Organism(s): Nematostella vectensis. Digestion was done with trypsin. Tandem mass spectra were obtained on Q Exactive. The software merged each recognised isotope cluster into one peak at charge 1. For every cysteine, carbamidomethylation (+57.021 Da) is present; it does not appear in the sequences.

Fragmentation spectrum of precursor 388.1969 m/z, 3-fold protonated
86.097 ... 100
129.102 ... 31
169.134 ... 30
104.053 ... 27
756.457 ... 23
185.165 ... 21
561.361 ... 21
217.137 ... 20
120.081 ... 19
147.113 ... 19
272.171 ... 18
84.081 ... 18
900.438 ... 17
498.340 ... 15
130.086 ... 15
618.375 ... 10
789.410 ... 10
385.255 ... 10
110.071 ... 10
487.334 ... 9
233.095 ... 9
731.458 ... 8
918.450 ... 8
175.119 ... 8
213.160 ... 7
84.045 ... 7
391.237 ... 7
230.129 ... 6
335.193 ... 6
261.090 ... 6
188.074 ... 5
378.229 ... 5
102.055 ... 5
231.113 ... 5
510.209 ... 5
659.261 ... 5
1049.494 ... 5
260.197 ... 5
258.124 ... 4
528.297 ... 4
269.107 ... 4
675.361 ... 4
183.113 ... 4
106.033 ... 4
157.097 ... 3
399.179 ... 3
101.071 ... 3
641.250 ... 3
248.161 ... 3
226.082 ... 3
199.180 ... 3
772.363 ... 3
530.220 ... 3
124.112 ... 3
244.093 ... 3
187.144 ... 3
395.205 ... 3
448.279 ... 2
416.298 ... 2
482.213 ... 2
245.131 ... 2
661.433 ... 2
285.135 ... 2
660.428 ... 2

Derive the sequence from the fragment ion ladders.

Given a precursor m/z of 388.1969 and a charge of 3+, the neutral mass equals 1161.569 Da.

y series, C-terminal end first, starting from the mass of water plus a proton (19.018):
y1 147.113: +128.095 = K
y2 260.197: +113.084 = L/I
y3 391.237: +131.040 = M
y4 528.297: +137.060 = H
y5 675.361: +147.064 = F
y6 789.410: +114.049 = N
y7 918.450: +129.040 = E
y8 1049.494: +131.044 = M
MH+ - last y ion: 113.08 = L/I

Matched peptide: LMENFHMIK. Calculated mass: 1161.567 Da. Caveat: nothing in these steps tells L from I.

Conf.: 99%
Assigned peaks: 147.113 [y1]; 260.197 [y2]; 391.237 [y3]; 528.297 [y4]; 675.361 [y5]; 789.410 [y6]; 395.205 [y6²⁺]; 918.450 [y7]; 1049.494 [y8]; 245.131 [b2]; 129.102 [y1-H2O]; 130.086 [y1-NH3]; 900.438 [y7-H2O]; 217.137 [a2]; 226.082 [EN-H2O internal]; 233.095 [ME-CO internal]; 244.093 [EN internal]; 261.090 [ME internal]; 269.107 [HM internal]; 285.135 [FH internal]; 399.179 [NFH internal]; 530.220 [NFHM internal]; 84.045 [imm. E-H2O]; 84.081 [imm. K-NH3]; 86.097 [imm. L/I]; 102.055 [imm. E]; 104.053 [imm. M]; 110.071 [imm. H]; 120.081 [imm. F]